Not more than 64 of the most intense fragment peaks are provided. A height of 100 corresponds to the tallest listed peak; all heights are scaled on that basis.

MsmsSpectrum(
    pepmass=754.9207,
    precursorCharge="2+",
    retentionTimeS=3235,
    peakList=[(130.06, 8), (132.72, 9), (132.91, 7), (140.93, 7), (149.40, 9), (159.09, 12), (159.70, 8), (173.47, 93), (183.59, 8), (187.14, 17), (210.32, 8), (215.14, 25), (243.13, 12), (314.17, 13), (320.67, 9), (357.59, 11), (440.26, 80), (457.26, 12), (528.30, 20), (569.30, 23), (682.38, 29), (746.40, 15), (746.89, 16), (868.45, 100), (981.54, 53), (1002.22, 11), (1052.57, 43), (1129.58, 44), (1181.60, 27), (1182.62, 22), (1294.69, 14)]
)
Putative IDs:
- TLLEAIDAIEPPAR (0.99)
Modifications: none | Monoisotopic mass: 1507.8246 Da | Precursor mass error: +1.5 ppm | Intensity explained: 63% | Cleavages seen: 8 of 13 | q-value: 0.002 | Order taken from the database: T1-L2, D7-A8, P11-R14
Interpreted peaks: 440.26: y4+; 569.30: y5+; 682.38: y6+; 868.45: y8+; 981.54: y9+; 1052.57: y10+; 1181.60: y11+; 1294.69: y12+; 215.14: b2+; 457.26: b4+; 528.30: b5+; 187.14: a2+; 746.40: prec-NH3++; 243.13: internal LE; 314.17: internal LEA

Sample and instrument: Origin (species): Schizosaccharomyces japonicus. Experimental condition: material: vegetative cells; genotype: Pab2-TurboID fusion; treatment: bait: Pab2-TurboID proximity labeling; extract: streptavidin enrichment of biotinylated proteins. The protease here was trypsin. The measurements used Orbitrap Fusion as the mass spectrometer and HCD for fragmentation.